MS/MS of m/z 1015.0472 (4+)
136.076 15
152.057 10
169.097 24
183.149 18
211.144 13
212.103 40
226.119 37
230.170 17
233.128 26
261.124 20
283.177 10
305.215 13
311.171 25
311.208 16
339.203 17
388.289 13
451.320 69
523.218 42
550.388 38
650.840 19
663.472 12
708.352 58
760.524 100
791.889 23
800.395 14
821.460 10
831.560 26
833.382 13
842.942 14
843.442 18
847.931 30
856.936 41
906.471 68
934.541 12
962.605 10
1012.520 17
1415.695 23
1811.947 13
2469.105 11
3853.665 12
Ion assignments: 136.076 (Imm-Y), 169.097 (internal PA), 183.149 (internal LP-CO), 211.144 (internal LP), 212.103 (internal PN), 226.119 (internal PAG), 233.128 (internal PY-CO), 261.124 (internal PY), 305.215 (tag ion), 311.171 (internal VPN), 339.203 (internal LPAG), 451.320 (y1), 523.218 (internal PYFD), 550.388 (y2), 650.840 (b9^2), 663.472 (y3), 708.352 (b10^2), 760.524 (y4), 800.395 (b12^2), 821.460 (b5), 831.560 (y5), 847.931 (b13-H2O^2), 856.936 (b13^2), 906.471 (b14^2), 934.541 (b6), 962.605 (y6), 1415.695 (b10), 1811.947 (b14)
Likeliest peptide: (+304.21)-QGPPHINHDDPSLVPNVPYFDLPAGLMAPLVK(+304.21)
Match confidence: probable
Mods: a TMTpro tag on the N-terminus and a TMTpro tag on K32
Molecular formula: C175[13C]14H292N42[15N]4O50S
Intensity explained: 83%
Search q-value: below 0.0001
From protein: Calcium homeostasis endoplasmic reticulum protein (CHERP, Q8IWX8)
Protein's organism: Homo sapiens
Observed mass: 4056.160 Da
Order not shown by the fragments: Q1-H5, N7-D9, P11-S12, P15-L26

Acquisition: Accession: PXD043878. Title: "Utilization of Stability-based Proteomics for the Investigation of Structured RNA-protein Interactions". Sample from Homo sapiens. Sample conditions: strain: LNCaP; material: nuclear lysate. Proteins were proteolysed with trypsin. The measurements used Orbitrap Exploris 480 as the mass spectrometer and HCD for fragmentation.